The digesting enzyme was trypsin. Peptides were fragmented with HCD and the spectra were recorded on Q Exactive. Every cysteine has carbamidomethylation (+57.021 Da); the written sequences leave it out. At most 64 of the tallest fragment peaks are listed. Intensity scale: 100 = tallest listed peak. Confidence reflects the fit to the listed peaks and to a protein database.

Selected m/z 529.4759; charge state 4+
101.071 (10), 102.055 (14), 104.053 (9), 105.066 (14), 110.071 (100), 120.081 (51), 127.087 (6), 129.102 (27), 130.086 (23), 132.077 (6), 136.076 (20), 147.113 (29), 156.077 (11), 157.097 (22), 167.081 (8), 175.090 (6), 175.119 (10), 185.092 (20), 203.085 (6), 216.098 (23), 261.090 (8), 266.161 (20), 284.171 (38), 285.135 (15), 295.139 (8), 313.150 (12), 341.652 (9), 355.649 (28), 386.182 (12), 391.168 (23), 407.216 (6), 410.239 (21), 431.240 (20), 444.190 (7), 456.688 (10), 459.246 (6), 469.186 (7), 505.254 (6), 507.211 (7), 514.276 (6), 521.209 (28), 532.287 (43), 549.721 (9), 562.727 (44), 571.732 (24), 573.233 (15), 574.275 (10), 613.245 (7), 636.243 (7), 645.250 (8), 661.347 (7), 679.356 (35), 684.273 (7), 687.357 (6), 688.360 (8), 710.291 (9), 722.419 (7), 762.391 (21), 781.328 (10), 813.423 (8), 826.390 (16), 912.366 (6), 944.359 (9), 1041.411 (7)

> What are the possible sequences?
#1 PSQMEHAMETM[Oxidation]M[Oxidation]FTFHK: high

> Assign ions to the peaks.
imm(Q) (101.07) | imm(E) (102.06) | imm(M) (104.05) | imm(H) (110.07) | imm(F) (120.08) | y1-H2O (129.10) | y1-NH3 (130.09) | y1 (147.11) | a2 (157.10) | b2-H2O (167.08) | int AM-CO (175.09) | b2 (185.09) | int AM (203.09) | int SQ (216.10) | int ME (261.09) | y2-H2O (266.16) | y2 (284.17) | int FH (285.14) | b3-H2O (295.14) | b3 (313.15) | b6++ (355.65) | int TFH (386.18) | b7++ (391.17) | y3 (431.24) | b4 (444.19) | b8++ (456.69) | int MEHA (469.19) | y4-H2O (514.28) | b9++ (521.21) | y4 (532.29) | b10-H2O++ (562.73) | b10++ (571.73) | b5 (573.23) | b11-H2O++ (636.24) | b11++ (645.25) | y5-H2O (661.35) | y5 (679.36) | b6 (710.29) | y6-CH4SO (762.39) | b7 (781.33) | y6 (826.39) | b8 (912.37) | b9 (1041.41)

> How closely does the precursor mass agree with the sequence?
Using the theoretical m/z of 529.4755, one obtains an error of +0.7 ppm.

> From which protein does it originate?
Protein S100-A10 (S100A10, P60903), residues 2 to 18.

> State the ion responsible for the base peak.
The peak at m/z 110.071 comes from imm(H), that is, the immonium ion of histidine.

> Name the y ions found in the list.
y1, y2, y3, y4, y5 and y6.